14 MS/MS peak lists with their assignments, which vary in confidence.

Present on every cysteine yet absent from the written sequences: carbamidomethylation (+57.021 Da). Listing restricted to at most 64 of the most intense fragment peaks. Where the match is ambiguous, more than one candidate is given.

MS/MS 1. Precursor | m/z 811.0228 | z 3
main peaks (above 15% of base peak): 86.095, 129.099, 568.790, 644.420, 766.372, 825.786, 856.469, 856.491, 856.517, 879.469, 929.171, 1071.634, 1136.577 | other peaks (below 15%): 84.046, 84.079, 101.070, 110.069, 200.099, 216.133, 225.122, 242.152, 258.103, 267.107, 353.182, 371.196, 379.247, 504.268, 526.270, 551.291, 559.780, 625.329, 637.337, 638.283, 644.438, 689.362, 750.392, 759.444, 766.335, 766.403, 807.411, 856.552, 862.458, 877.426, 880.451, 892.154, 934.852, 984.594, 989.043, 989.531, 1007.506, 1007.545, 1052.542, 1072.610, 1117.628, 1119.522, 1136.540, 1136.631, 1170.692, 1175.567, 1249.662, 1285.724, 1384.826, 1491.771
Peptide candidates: unidentified

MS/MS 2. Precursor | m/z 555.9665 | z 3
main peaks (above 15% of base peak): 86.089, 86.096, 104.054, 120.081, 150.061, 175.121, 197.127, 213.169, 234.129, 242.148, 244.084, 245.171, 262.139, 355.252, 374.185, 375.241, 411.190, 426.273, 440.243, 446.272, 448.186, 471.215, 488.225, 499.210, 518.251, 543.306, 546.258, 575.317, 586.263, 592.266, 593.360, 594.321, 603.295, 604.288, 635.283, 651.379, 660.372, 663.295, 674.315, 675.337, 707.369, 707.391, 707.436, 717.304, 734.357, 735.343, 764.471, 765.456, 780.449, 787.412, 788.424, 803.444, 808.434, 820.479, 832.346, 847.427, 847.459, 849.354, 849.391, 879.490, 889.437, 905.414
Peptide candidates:
#1 HRATGAALTPTEERR	low, 40%
Fragment ions:
mz,ion
175.12,y1
787.41,y6
262.14,b5 2+
594.32,b6
879.49,b9
440.24,b9 2+
86.10,imm(L/I)

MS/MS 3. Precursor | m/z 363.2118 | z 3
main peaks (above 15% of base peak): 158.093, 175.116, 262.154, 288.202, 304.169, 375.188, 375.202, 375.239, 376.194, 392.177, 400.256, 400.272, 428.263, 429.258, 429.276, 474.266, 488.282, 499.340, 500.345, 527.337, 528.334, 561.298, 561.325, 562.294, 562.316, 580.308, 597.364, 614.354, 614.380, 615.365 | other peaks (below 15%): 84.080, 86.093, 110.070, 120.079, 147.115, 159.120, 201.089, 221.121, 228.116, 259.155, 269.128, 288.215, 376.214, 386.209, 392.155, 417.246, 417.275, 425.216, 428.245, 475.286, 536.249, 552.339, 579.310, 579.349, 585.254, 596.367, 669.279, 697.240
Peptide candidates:
#1 RISAVSVAER	medium, 80%
Fragment ions:
mz,ion
175.12,y1
375.20,y3
474.27,y4
561.30,y5
428.26,b4
527.34,b5
614.35,b6
158.09,y1-NH3

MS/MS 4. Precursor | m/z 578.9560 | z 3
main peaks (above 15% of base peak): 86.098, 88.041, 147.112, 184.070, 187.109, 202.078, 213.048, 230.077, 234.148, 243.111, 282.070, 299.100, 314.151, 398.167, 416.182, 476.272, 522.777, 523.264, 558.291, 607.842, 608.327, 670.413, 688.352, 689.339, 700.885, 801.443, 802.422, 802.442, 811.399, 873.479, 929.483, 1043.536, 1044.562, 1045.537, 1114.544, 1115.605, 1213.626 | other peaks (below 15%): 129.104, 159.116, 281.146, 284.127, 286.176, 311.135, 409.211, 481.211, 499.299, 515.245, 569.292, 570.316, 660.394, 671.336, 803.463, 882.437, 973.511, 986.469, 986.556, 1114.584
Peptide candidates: unidentified

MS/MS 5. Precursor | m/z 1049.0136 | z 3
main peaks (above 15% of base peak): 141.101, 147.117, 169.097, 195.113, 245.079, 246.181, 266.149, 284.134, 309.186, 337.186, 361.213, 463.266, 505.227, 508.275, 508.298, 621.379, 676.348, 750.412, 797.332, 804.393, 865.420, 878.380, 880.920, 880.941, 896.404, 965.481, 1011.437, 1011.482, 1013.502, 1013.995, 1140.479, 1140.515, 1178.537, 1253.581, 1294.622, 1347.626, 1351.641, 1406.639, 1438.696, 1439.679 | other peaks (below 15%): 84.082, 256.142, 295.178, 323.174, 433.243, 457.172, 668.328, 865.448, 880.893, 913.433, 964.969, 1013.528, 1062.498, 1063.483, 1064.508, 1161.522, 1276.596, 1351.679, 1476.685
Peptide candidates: none found

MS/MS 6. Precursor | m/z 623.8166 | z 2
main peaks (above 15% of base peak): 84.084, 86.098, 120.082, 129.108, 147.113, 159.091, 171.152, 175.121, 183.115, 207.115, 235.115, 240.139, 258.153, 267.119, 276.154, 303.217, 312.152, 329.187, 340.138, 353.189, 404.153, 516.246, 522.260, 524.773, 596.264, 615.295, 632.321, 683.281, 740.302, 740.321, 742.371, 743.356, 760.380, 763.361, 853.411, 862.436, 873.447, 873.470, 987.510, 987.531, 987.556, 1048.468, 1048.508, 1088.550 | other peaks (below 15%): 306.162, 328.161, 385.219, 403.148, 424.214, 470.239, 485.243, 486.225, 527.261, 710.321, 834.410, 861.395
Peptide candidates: no confident match

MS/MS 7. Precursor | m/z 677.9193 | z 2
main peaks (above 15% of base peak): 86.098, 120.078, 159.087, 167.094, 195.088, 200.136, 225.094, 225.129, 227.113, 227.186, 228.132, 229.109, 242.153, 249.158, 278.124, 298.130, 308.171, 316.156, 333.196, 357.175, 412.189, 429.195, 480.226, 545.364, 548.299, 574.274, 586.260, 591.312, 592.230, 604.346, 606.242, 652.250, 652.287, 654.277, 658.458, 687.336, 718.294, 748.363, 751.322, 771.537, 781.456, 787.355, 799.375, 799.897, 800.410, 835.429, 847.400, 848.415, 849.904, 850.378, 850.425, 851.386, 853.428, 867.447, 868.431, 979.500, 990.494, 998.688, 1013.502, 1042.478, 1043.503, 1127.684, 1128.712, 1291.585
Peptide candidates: no reliable match

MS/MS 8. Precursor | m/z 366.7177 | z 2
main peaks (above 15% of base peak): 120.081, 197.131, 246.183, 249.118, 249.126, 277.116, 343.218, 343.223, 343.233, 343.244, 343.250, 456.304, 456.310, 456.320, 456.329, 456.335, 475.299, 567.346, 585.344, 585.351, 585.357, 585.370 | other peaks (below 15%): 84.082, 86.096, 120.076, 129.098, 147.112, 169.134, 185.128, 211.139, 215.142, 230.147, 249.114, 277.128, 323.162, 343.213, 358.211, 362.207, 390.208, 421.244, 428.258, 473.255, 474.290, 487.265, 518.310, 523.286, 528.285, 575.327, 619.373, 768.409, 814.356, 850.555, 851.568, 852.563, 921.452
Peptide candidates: unassigned

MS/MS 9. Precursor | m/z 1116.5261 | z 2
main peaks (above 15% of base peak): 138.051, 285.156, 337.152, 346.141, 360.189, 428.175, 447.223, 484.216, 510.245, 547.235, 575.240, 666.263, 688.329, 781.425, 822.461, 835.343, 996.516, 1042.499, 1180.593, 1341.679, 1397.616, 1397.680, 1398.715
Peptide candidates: unidentified

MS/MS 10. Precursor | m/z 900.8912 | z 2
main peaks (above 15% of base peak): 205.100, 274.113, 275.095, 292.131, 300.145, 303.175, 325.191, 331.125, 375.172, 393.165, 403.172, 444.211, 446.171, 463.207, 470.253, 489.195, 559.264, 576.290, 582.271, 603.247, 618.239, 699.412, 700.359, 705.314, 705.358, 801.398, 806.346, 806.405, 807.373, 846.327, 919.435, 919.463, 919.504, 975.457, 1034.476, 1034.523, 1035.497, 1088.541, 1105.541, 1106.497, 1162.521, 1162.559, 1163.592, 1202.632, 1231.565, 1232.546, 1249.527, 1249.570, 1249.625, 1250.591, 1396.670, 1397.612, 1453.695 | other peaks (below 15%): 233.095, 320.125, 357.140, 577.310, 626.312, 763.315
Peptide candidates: not identified

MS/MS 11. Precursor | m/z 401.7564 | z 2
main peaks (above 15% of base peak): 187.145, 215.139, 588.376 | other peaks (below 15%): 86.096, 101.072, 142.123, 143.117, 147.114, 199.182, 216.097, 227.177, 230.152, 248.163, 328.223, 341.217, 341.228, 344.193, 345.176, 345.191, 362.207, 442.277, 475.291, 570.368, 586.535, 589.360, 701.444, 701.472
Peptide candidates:
#1 TILLNTK	fairly high, 95%
Elemental formula: C36H67N9O11
Calculated mass: 801.4960 Da
From protein: Ras GTPase-activating-like protein IQGAP1 (IQGAP1, P46940)
Fragment ions:
mz,ion
147.11,y1
248.16,y2
362.21,y3
475.29,y4
588.38,y5
701.47,y6
215.14,b2
328.22,b3
230.15,y2-H2O
344.19,y3-H2O
345.18,y3-NH3
570.37,y5-H2O
187.15,a2
199.18,IL-CO internal
216.10,NT internal
227.18,IL internal
86.10,imm(L/I)

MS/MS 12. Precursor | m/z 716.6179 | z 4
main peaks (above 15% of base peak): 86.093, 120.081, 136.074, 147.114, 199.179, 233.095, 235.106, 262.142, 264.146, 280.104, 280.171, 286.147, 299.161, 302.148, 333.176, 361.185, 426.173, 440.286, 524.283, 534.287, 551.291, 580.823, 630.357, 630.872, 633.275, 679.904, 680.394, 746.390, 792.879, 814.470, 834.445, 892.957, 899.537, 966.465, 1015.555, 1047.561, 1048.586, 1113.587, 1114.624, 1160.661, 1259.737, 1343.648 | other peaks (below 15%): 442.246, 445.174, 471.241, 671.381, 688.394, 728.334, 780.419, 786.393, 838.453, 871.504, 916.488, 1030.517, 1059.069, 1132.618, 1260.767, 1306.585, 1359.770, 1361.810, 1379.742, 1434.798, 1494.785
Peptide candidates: unknown

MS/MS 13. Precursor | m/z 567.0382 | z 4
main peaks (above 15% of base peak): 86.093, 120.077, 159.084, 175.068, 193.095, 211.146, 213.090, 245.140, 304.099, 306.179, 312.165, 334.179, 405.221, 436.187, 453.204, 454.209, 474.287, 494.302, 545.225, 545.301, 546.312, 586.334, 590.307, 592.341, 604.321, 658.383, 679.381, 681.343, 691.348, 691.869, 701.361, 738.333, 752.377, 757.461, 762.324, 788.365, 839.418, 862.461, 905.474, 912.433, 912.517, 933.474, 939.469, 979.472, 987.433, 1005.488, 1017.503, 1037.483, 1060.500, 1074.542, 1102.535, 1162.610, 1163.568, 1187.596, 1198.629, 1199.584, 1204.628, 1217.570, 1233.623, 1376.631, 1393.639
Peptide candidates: unassigned

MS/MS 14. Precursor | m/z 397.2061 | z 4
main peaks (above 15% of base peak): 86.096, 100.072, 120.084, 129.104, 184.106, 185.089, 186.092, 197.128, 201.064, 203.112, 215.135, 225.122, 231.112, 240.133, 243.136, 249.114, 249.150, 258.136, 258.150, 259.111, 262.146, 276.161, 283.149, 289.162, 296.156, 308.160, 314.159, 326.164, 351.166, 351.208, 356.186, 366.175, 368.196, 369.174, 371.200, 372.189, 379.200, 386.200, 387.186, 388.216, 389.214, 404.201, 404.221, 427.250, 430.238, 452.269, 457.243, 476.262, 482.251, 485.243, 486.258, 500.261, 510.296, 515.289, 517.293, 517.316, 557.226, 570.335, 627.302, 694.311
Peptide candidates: no peptide assigned

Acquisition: This one is from Homo sapiens. Deep one-shot shotgun proteome profiling of an adult human dermal fibroblast cell line using a two-meter monolithic silica C18 capillary column without prefractionation. Triplicate measurements were merged to build a customised protein database for a project on iPS cells. Peptides were generated by digestion with trypsin. Instrument: TripleTOF 5600.